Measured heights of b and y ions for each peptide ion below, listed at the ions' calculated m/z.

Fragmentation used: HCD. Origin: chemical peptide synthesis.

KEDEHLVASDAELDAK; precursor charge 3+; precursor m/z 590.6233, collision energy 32
147.113 12 y1
218.150 37 y2
258.145 3 b2
320.140 50 b5^2+
333.177 15 y3
373.172 7 b3
376.682 59 b6^2+
426.217 26 b7^2+
446.261 17 y4
461.735 14 b8^2+
502.214 7 b4
505.251 3 b9^2+
562.765 12 b10^2+
575.304 10 y5
598.283 7 b11^2+
634.828 3 y12^2+
639.273 100 b5
646.341 22 y6
662.804 9 b12^2+
699.349 2 y13^2+
719.346 2 b13^2+
752.357 34 b6
756.862 3 y14^2+
761.368 18 y7
776.860 6 b14^2+
812.378 4 b15^2+
821.384 9 y15^2+
848.400 42 y8
851.426 9 b7
919.437 83 y9
922.463 4 b8
1009.495 1 b9
1018.505 36 y10
1124.522 1 b10
1131.589 4 y11
1195.559 2 b11
1324.602 2 b12

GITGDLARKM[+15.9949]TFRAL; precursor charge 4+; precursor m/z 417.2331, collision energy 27
132.102 3 y1
171.113 18 b2
272.160 1 b3
359.240 2 y3
370.546 1 y9^3+
377.699 1 y6^2+
408.241 14 y10^3+
441.747 1 y7^2+
446.583 9 y11^3+
465.591 28 y12^3+
499.273 100 y13^3+
506.309 4 y4
519.797 8 y8^2+
555.316 38 y9^2+
607.356 5 y5
611.858 32 y10^2+
669.372 43 y11^2+
697.882 48 y12^2+
754.392 1 y6

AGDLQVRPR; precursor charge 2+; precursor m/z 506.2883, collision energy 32
129.066 4 b2
175.119 10 y1
244.093 23 b3
264.174 1 y4^2+
272.172 18 y2
328.204 4 y5^2+
357.177 7 b4
384.746 100 y6^2+
428.273 4 y3
442.259 11 y7^2+
470.770 8 y8^2+
485.235 3 b5
527.341 6 y4
584.304 2 b6
655.400 5 y5
740.405 9 b7
768.484 1 y6
837.458 3 b8

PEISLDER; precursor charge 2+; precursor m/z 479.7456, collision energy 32
175.119 30 y1
227.103 78 b2
304.162 78 y2
340.187 10 b3
419.188 9 y3
427.219 2 b4
532.273 8 y4
619.305 63 y5
655.330 3 b6
732.389 100 y6
861.431 61 y7

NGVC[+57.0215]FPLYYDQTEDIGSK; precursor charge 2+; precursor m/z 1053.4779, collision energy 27
147.113 3 y1
172.072 11 b2
271.140 32 b3
291.166 5 y3
431.171 17 b4
578.239 10 b5
749.368 4 y7
764.862 21 y13^2+
838.396 6 y14^2+
877.426 4 y8
992.453 21 y9
1155.516 25 y10
1318.580 23 y11
1431.664 14 y12
1528.717 100 y13
1675.785 17 y14
1835.816 5 y15

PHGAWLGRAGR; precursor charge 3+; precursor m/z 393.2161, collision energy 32
175.119 9 y1
232.140 2 y2
235.119 19 b2
303.178 5 y3
315.196 2 y6^2+
408.235 7 y7^2+
443.754 10 y8^2+
472.265 100 y9^2+
516.300 3 y5
540.794 24 y10^2+
629.384 2 y6

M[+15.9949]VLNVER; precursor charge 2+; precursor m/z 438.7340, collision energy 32
175.119 25 y1
247.111 16 b2
304.162 10 y2
360.195 8 b3
403.230 11 y3
517.273 50 y4
630.357 100 y5
729.425 14 y6

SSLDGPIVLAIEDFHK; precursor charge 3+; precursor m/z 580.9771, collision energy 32
147.113 8 y1
175.071 54 b2
284.172 31 y2
288.155 4 b3
394.701 7 y6^2+
403.182 7 b4
430.219 6 y7^2+
431.240 25 y3
460.204 4 b5
486.761 7 y8^2+
536.295 6 y9^2+
546.267 21 y4
557.257 3 b6
592.837 1 y10^2+
641.364 16 y11^2+
669.874 17 y12^2+
675.310 44 y5
727.388 13 y13^2+
769.409 8 b8
783.930 4 y14^2+
788.394 58 y6
859.431 99 y7
882.493 2 b9
972.515 100 y8
1071.583 48 y9
1184.667 6 y10
1281.720 2 y11
1338.742 2 y12